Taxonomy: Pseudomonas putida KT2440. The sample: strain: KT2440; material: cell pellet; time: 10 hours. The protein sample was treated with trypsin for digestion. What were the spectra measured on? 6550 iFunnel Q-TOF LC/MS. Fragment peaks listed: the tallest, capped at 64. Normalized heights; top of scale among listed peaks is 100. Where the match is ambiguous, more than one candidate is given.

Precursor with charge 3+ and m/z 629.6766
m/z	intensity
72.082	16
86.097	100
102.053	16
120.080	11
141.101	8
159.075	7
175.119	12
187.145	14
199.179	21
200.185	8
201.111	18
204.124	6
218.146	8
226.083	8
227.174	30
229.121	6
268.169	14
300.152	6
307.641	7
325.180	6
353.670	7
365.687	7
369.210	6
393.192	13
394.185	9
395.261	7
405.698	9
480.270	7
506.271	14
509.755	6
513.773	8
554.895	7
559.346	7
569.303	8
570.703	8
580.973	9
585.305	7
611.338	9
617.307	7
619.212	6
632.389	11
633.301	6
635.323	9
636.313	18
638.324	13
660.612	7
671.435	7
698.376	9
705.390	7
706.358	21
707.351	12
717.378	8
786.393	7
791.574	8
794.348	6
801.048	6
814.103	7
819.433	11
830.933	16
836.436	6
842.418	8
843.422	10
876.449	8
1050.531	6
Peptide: LLPAVTELSSGLAELSMR
P(correct): 99%
Chemical formula: C82H143N21O27S | Monoisotopic mass: 1886.0183 Da | Error: -5.5 ppm | Explained intensity: 46% | Bond coverage: 10 of 17 | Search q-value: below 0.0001 | Protein: Fumarate hydratase class II (fumC, Q88M20) | Organism: Pseudomonas putida | Neutral mass: 1886.008 Da | Stretches of unproven order: P3-A4, V5-L8, S16-M17
Fragment annotation:
72.082	16	imm. V
86.097	100	imm. L/I
102.053	16	?
120.080	11	?
141.101	8	?
159.075	7	?
175.119	12	y1+
187.145	14	?
199.179	21	a2+
200.185	8	a2+ iso1
201.111	18	?
204.124	6	?
218.146	8	?
226.083	8	?
227.174	30	b2+
229.121	6	?
268.169	14	?
300.152	6	?
307.641	7	?
325.180	6	?
353.670	7	?
365.687	7	?
369.210	6	PAVT internal
393.192	13	y3+
394.185	9	?
395.261	7	b4+
405.698	9	?
480.270	7	?
506.271	14	y4+
509.755	6	?
513.773	8	?
554.895	7	?
559.346	7	?
569.303	8	?
570.703	8	?
580.973	9	?
585.305	7	?
611.338	9	PAVTEL internal
617.307	7	y5-H2O+
619.212	6	?
632.389	11	?
633.301	6	?
635.323	9	y5+
636.313	18	?
638.324	13	y12-NH3++
660.612	7	?
671.435	7	?
698.376	9	?
705.390	7	?
706.358	21	y6+
707.351	12	?
717.378	8	?
786.393	7	?
791.574	8	?
794.348	6	?
801.048	6	?
814.103	7	?
819.433	11	y7+
830.933	16	y16++
836.436	6	?
842.418	8	?
843.422	10	?
876.449	8	y8+
1050.531	6	y10+